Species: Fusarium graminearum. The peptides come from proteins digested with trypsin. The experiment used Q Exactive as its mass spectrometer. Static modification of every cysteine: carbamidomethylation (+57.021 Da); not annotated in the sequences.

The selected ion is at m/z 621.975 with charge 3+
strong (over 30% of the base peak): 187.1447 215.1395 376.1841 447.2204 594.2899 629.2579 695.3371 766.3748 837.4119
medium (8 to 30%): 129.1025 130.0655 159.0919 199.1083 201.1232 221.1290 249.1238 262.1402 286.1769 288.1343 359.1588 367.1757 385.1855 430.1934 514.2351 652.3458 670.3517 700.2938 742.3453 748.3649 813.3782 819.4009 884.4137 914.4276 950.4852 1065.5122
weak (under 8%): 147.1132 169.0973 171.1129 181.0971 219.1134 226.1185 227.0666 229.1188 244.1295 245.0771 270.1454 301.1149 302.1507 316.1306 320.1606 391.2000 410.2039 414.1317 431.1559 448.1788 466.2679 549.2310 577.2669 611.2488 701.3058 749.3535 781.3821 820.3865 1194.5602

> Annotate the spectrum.
129.1025 y1-H2O+ | 147.1132 y1+ | 159.0919 imm W | 169.0973 internal-AP | 171.1129 internal-PT-CO | 181.0971 internal-PT-H2O | 187.1447 a2+ | 199.1083 internal-PT | 201.1232 internal-DL-CO | 215.1395 b2+ | 219.1134 internal-FA | 221.1290 internal-TF-CO | 227.0666 internal-ED-H2O | 229.1188 internal-DL | 244.1295 y2-H2O+ | 245.0771 internal-ED | 249.1238 internal-TF | 262.1402 y2+ | 270.1454 internal-APT | 286.1769 b3+ | 288.1343 internal-TW | 301.1149 internal-AND | 302.1507 internal-ATF-H2O | 316.1306 internal-WE | 320.1606 internal-ATF | 359.1588 y3-NH3+ | 367.1757 internal-PTW-H2O | 376.1841 y3+ | 385.1855 internal-PTW | 391.2000 internal-AATF | 410.2039 y8-H2O++ | 430.1934 y4-NH3+ | 431.1559 internal-WED | 447.2204 y4+ | 466.2679 b5-H2O+ | 577.2669 y5-NH3+ | 594.2899 y5+ | 629.2579 internal-PTWED | 652.3458 b6-H2O+ | 670.3517 b6+ | 695.3371 y6+ | 742.3453 internal-PTWEDL | 748.3649 y7-H2O+ | 749.3535 y7-NH3+ | 766.3748 y7+ | 781.3821 b7-H2O+ | 819.4009 y8-H2O+ | 820.3865 y8-NH3+ | 837.4119 y8+ | 914.4276 b8+ | 1194.5602 y11+

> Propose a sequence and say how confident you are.
- TLAPTWEDLAATFANDK	0.99